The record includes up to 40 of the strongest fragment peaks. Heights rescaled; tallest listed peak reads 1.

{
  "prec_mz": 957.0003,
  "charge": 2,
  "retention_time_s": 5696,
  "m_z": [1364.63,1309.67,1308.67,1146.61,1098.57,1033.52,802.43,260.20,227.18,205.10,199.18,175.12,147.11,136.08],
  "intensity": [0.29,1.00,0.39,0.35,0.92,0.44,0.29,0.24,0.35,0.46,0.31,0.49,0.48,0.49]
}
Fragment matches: y1+ +K 147.11; y2+ +I 260.20; y7+ 802.43; y11+ 1308.67; b2+ +FG 205.10; Imm-Y 136.08
Leading candidate: FGVTSLYLTEADDIQIK
Chance of being right: 90%
PTMs: none | Elemental formula: C87H137N19O29 | Precursor mass error: +1.6 ppm | Bond coverage: 5 of 16 | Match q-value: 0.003 | Observed mass: 1911.986 Da

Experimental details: The sample analysed here came from Microbacterium sp. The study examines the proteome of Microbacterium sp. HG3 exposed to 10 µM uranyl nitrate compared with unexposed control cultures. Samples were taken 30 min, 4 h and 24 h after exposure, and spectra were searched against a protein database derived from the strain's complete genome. Sample conditions: strain: HG3. The digest was prepared with trypsin. The experiment used Q Exactive HF as its mass spectrometer.